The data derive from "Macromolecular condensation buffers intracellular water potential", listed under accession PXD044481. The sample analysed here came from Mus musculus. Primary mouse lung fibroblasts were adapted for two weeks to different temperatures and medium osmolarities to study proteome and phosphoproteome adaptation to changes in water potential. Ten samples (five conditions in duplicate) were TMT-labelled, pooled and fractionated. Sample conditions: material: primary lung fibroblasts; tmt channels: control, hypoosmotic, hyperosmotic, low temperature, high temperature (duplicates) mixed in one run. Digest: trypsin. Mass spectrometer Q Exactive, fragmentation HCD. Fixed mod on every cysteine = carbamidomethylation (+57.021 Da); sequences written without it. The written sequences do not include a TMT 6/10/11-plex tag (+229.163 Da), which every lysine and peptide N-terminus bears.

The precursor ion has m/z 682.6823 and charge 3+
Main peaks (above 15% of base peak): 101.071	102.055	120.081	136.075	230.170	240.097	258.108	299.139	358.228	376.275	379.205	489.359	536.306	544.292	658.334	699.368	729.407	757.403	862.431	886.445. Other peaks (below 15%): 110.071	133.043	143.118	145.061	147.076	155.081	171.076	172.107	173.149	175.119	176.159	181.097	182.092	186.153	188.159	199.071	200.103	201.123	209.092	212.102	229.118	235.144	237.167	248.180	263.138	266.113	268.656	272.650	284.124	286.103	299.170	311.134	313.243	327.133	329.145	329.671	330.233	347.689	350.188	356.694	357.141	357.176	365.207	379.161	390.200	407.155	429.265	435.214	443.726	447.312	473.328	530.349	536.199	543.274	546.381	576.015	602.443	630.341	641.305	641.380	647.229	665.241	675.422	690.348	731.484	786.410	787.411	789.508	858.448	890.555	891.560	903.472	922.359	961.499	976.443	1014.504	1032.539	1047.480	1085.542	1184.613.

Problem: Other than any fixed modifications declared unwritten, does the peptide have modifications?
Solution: None to report.

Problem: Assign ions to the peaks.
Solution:
- 376.275: y1 +K
- 536.306: y2 +C
- 268.656: y2^2
- 699.368: y3 +Y
- 350.188: y3^2
- 862.431: y4 +Y
- 961.499: y5 +V
- 1032.539: y6 +A
- 358.228: b1 +Q
- 429.265: b2 +A
- 544.292: b3 +D
- 658.334: b4 +N
- 757.403: b5 +V
- 886.445: b6 +E
- 1014.504: b7 +Q
- 1085.542: b8 +A
- 1184.613: b9 +V
- 641.305: b4-17
- 330.233: a1
- 630.341: a4
- 729.407: a5
- 858.448: a6
- 172.107: int QA-28
- 200.103: int QA
- 201.123: int VE-28
- 229.118: int VE
- 235.144: int VY-28
- 240.097: int EQ-18
- 258.108: int EQ
- 263.138: int VY
- 299.139: int YY-28
- 299.170: int QAV
- 327.133: int YY
- 329.145: int DNV
- 357.176: int VEQ
- 101.071: imm(Q)
- 102.055: imm(E)
- 133.043: imm(C(cam))
- 136.075: imm(Y)
- 230.170: tag ion

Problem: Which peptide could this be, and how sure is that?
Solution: QADNVEQAVYYCK (prob. 0.99)

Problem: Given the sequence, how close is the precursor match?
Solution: The expected m/z is 682.6837, making the error -2.1 ppm.

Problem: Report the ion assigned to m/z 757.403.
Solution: The ion at m/z 757.403 is b5, corresponding to the first 5 residues (QADNV), charge 1+.

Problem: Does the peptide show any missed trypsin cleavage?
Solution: None were missed.

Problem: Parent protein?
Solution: Activity-dependent neuroprotector homeobox protein (Adnp, Q9Z103), residues 156 to 168.